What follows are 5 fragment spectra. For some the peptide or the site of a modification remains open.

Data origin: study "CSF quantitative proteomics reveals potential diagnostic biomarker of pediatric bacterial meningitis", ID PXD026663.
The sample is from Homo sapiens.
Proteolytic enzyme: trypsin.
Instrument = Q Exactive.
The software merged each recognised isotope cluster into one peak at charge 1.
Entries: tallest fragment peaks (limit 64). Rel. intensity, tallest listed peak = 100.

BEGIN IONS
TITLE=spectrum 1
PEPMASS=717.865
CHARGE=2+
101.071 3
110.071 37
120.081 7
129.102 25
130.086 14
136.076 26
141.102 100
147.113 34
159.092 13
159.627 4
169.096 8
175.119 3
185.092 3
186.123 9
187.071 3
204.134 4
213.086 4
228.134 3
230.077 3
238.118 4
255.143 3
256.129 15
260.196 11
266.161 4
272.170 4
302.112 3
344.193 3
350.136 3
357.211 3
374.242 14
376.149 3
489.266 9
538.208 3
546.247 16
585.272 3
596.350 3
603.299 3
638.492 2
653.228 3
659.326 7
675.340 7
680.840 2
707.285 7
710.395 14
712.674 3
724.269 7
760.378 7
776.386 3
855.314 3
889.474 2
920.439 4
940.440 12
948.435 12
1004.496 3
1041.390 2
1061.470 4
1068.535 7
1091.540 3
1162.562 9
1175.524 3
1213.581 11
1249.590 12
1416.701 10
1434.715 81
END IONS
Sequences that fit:
1. [Carbamidomethyl]-KSASDLTWDNLK 55%
2. K[Carbamidomethyl]SASDLTWDNLK 30%
Precursor neutral mass: 1433.715 Da
Fragment matches (first sequence): 147.113 -> y1, 260.196 -> y2, 374.242 -> y3, 489.266 -> y4, 675.340 -> y5, 776.386 -> y6, 889.474 -> y7, 1004.496 -> y8, 1091.540 -> y9, 1162.562 -> y10, 1249.590 -> y11, 186.123 -> b1, 344.193 -> b3, 546.247 -> b5, 659.326 -> b6, 760.378 -> b7, 1061.470 -> b9, 1175.524 -> b10, 129.102 -> y1-H2O, 130.086 -> y1-NH3, 357.211 -> y3-NH3, 255.143 -> b2-H2O, 256.129 -> b2-NH3, 1434.715 -> precursor, 159.092 -> W immonium

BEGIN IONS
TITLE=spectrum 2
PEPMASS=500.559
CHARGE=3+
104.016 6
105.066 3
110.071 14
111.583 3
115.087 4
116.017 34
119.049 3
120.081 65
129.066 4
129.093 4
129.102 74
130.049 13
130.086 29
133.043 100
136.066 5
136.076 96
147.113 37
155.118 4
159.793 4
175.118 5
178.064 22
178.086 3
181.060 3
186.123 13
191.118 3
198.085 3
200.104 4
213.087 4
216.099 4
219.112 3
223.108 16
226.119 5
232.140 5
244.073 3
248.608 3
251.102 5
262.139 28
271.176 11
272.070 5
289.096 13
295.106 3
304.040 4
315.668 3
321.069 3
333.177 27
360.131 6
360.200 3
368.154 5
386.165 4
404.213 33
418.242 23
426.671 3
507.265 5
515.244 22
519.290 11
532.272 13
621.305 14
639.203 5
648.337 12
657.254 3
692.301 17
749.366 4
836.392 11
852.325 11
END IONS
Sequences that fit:
1. KAAFTEC[Carbamidomethyl]C[Carbamidomethyl]QAADK 99%
Bonds covered: 10 of 12
Precursor neutral mass: 1498.655 Da
Order not fixed by the main ion series: K1-A3
Fragment matches: 147.113 -> y1, 262.139 -> y2, 333.177 -> y3, 404.213 -> y4, 532.272 -> y5, 692.301 -> y6, 852.325 -> y7, 426.671 -> y7²⁺, 271.176 -> b3, 418.242 -> b4, 519.290 -> b5, 648.337 -> b6, 129.102 -> y1-H2O, 130.086 -> y1-NH3, 515.244 -> y5-NH3, 315.668 -> b6-H2O²⁺, 360.131 -> internal C[Carbamidomethyl]QA, 386.165 -> internal QAAD, 120.081 -> F immonium, 133.043 -> C(cam) immonium

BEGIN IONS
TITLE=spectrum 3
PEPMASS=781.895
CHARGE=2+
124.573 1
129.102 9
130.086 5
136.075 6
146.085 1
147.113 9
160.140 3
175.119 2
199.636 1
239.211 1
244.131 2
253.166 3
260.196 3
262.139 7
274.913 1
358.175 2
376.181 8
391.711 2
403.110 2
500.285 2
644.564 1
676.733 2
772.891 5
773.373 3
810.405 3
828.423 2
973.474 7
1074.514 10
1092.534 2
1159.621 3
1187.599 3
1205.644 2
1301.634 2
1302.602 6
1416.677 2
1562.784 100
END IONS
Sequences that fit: no confident match
Precursor neutral mass: 1561.775 Da

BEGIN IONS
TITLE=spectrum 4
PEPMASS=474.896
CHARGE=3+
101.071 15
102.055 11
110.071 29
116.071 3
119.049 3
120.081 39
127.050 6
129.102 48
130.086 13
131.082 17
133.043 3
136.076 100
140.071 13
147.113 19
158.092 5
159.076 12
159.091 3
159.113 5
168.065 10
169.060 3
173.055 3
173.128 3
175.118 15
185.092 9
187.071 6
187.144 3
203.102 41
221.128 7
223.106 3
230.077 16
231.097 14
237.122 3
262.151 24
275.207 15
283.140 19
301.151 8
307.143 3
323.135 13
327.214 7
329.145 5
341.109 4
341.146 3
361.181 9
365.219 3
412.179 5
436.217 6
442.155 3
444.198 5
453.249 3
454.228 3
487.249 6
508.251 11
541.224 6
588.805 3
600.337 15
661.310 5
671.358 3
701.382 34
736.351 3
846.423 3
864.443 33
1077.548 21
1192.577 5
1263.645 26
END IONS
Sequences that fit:
1. TEGDGVYTLN[Ammonia-loss]DKK 70%
2. other 30%
Precursor neutral mass: 1421.666 Da
Fragment matches: 147.113 -> y1, 275.207 -> y2, 487.249 -> y4, 600.337 -> y5, 701.382 -> y6, 864.443 -> y7, 1192.577 -> y11, 661.310 -> y12²⁺, 231.097 -> b2, 129.102 -> y1-H2O, 130.086 -> y1-NH3, 846.423 -> y7-H2O, 442.155 -> b5-H2O, 541.224 -> b6-H2O, 203.102 -> a2, 230.077 -> internal GDG, 329.145 -> internal GDGV, 341.146 -> internal N[Ammonia-loss]DK, 454.228 -> internal LN[Ammonia-loss]DK, 102.055 -> E immonium, 136.076 -> Y immonium

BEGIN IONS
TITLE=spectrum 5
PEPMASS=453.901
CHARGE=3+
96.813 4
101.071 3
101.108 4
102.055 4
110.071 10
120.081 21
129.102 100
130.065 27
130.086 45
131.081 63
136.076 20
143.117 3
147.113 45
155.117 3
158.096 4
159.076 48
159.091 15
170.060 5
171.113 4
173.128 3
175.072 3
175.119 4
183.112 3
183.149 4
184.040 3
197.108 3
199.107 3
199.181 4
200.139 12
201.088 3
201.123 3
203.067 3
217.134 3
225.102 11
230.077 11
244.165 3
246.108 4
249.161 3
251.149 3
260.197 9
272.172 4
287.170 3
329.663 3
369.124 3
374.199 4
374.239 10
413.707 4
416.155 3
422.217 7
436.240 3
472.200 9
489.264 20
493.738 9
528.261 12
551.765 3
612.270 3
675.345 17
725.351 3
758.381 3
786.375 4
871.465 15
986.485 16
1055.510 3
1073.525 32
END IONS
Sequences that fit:
1. KSASDLT[Dehydrated]WDNLK 85%
2. other 15%
Bonds covered: 9 of 11
Precursor neutral mass: 1358.681 Da
Order not fixed by the main ion series: K1-A3
Fragment matches: 147.113 -> y1, 260.197 -> y2, 374.239 -> y3, 489.264 -> y4, 675.345 -> y5, 758.381 -> y6, 871.465 -> y7, 436.240 -> y7²⁺, 986.485 -> y8, 1073.525 -> y9, 287.170 -> b3, 374.199 -> b4, 129.102 -> y1-H2O, 130.086 -> y1-NH3, 329.663 -> y5-NH3²⁺, 1055.510 -> y9-H2O, 528.261 -> y9-H2O²⁺, 199.107 -> b2-NH3, 472.200 -> b5-NH3, 101.108 -> a1, 246.108 -> internal SAS, 416.155 -> internal WDN, 159.091 -> W immonium